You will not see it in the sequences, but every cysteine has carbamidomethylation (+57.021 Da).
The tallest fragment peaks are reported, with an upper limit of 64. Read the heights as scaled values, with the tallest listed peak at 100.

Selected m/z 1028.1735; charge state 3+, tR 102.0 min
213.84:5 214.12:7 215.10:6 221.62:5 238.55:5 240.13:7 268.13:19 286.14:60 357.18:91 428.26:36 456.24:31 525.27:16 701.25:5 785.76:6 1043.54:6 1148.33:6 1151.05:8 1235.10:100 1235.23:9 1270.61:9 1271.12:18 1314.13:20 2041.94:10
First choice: [Acetyl]-ATAAVSAPAGCGPSPGSGTELVRGQAFDVGPR
P(correct): 0.90
Not ruled out: none
Mods: acetylation on the N-terminus
Elemental formula: C130H208N40O45S
Calculated mass: 3081.4938 Da
Precursor mass error: +1.6 ppm
Bond coverage: 8 of 31
Source protein: Mitogen-activated protein kinase (MAPK1, A0A671U9D9)
Organism: Sparus aurata
Order taken from the database: A1-T2, S6-A7, P8-A9, G10-F27, V29-R32
Annotation:
213.84 5 unassigned
214.12 7 unassigned
215.10 6 b(2)
221.62 5 unassigned
238.55 5 unassigned
240.13 7 APA internal
268.13 19 b(3)-H2O
286.14 60 b(3)
357.18 91 b(4)
428.26 36 y(4)
456.24 31 b(5)
525.27 16 b(6)-H2O
701.25 5 unassigned
785.76 6 unassigned
1043.54 6 unassigned
1148.33 6 unassigned
1151.05 8 y(23)++
1235.10 100 y(25)++
1235.23 9 unassigned
1270.61 9 b(27)++
1271.12 18 b(27)++ iso1
1314.13 20 y(27)++
2041.94 10 unassigned

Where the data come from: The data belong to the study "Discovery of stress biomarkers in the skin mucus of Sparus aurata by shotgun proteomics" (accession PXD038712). This sample is of Sparus aurata origin. Experimental condition: material: skin mucus; treatment: hypoxia. Enzyme: trypsin. The experiment used Q Exactive as its mass spectrometer.